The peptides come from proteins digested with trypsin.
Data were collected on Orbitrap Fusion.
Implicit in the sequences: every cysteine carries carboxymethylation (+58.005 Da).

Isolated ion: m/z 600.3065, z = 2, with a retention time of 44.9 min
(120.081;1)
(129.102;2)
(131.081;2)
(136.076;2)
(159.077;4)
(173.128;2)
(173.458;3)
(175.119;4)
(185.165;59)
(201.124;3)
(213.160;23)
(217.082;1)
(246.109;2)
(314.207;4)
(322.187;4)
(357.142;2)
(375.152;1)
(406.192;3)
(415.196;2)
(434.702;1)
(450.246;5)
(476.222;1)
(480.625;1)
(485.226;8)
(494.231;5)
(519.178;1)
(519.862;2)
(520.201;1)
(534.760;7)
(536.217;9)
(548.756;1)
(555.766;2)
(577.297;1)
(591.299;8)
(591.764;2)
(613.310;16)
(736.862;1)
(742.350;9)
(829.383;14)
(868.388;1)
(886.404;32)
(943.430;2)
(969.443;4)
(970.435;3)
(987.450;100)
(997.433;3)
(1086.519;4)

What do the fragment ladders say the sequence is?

The precursor, m/z 600.3065 with charge state 2+, has neutral mass 1198.598 Da.

For the y series, read from the C-terminus and start from water plus a proton (19.018):
y1 175.119: +156.101 = R
y2 322.187: +147.068 = F
y3 450.246: +128.059 = Q
y4 613.310: +163.064 = Y
y5 742.350: +129.040 = E
y6 829.383: +87.033 = S
y7 886.404: +57.021 = G
y8 987.450: +101.046 = T
y9 1086.519: +99.069 = V
Beyond the last y ion, up to the whole peptide (MH+): 113.09 = L/I

Reading the b ions from the N-terminus, with a proton (1.007) as the start:
b2 213.160: +212.153 = maybe L/I + V; order not shown
b3 314.207: +101.047 = T

So the match is LVTGSEYQFR, and its mass works out to 1198.598 Da. Caveat: nothing in these steps tells L from I.

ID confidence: 0.99
Identified fragments:
| m/z | ion |
|---|---|
| 120.081 | immonium F |
| 131.081 | int(TG-CO) |
| 136.076 | immonium Y |
| 159.077 | int(TG) |
| 173.128 | int(VT-CO) |
| 175.119 | y1 |
| 185.165 | a2 |
| 201.124 | int(VT) |
| 213.160 | b2 |
| 217.082 | int(SE) |
| 246.109 | int(TGS) |
| 314.207 | b3 |
| 322.187 | y2 |
| 375.152 | int(TGSE) |
| 406.192 | y6-H2O 2+ |
| 415.196 | y6 2+ |
| 434.702 | y7-H2O 2+ |
| 450.246 | y3 |
| 485.226 | y8-H2O 2+ |
| 494.231 | y8 2+ |
| 534.760 | y9-H2O 2+ |
| 591.299 | parent-H2O 2+ |
| 613.310 | y4 |
| 742.350 | y5 |
| 829.383 | y6 |
| 868.388 | y7-H2O |
| 886.404 | y7 |
| 969.443 | y8-H2O |
| 970.435 | y8-NH3 |
| 987.450 | y8 |
| 1086.519 | y9 |